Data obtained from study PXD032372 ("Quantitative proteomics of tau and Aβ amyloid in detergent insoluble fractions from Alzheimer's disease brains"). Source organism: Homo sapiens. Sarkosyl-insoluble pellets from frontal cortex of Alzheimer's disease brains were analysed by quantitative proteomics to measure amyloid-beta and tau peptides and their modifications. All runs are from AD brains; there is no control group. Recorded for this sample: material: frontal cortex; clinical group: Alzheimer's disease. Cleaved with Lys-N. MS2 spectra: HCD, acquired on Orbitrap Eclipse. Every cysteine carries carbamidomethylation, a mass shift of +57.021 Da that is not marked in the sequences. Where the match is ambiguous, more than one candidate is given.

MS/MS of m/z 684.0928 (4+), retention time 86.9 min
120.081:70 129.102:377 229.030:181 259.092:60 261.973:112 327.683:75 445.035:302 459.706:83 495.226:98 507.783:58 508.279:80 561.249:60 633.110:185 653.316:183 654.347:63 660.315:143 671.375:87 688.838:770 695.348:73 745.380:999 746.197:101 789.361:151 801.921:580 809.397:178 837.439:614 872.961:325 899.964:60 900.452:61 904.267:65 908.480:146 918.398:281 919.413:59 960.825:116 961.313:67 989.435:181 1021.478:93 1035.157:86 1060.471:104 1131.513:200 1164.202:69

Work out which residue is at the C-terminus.
F, phenylalanine.

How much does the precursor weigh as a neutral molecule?
(m/z − 1.00728) × 4 = 2732.342 Da.

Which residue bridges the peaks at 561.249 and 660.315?
The gap is 99.066, which matches valine (V), residue mass 99.068.

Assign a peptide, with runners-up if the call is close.
#1 KSESEVEEAAAIIAQRPDNPREFF | confident

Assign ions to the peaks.
120.08 = F immonium; 259.09 = EE internal; 459.71 = b8^2; 495.23 = b9^2; 561.25 = b5; 653.32 = y10^2; 660.32 = b6; 688.84 = y11^2; 695.35 = y5; 745.38 = y12^2; 789.36 = b7; 801.92 = y13^2; 809.40 = y6; 837.44 = y14^2; 872.96 = y15^2; 899.96 = y16-NH3^2; 908.48 = y16^2; 918.40 = b8; 989.44 = b9; 1021.48 = y8; 1060.47 = b10; 1131.51 = b11

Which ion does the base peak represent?
m/z 745.380 corresponds to y12^2, i.e. the last 12 residues (IAQRPDNPREFF), charge 2+.

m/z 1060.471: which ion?
The peak at m/z 1060.471 belongs to b10, i.e. the first 10 residues (KSESEVEEAA), charge 1+.

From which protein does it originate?
Drebrin (DBN1, Q16643), residues 271 to 294.